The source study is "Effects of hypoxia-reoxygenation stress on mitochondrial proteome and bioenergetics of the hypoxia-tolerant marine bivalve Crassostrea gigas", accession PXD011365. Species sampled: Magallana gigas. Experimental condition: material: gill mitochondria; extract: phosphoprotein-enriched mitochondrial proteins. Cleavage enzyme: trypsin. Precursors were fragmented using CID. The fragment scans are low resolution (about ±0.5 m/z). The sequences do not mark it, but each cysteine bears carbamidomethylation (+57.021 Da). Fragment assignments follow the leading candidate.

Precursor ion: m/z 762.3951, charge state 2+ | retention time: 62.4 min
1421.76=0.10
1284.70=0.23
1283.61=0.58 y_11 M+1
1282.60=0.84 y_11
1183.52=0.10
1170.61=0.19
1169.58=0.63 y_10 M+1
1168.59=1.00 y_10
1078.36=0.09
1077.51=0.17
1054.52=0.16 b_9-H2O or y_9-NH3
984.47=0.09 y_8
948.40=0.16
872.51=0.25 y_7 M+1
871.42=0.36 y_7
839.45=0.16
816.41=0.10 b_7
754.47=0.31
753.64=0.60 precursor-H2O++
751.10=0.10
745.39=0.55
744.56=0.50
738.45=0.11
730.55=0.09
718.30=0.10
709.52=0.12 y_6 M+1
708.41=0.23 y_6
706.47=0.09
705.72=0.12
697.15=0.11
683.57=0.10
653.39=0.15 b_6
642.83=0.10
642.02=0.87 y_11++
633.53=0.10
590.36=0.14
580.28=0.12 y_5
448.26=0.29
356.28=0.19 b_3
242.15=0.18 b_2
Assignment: IQNPSLYQQYAAK (very strong)
Theoretical neutral mass: 1522.7780 Da
Error: -1.5 ppm
Cleavages seen: 6 of 12
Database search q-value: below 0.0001
Observed mass: 1522.776 Da
Residues whose order the peaks leave open: I1-Q2, P4-S5, Q9-K13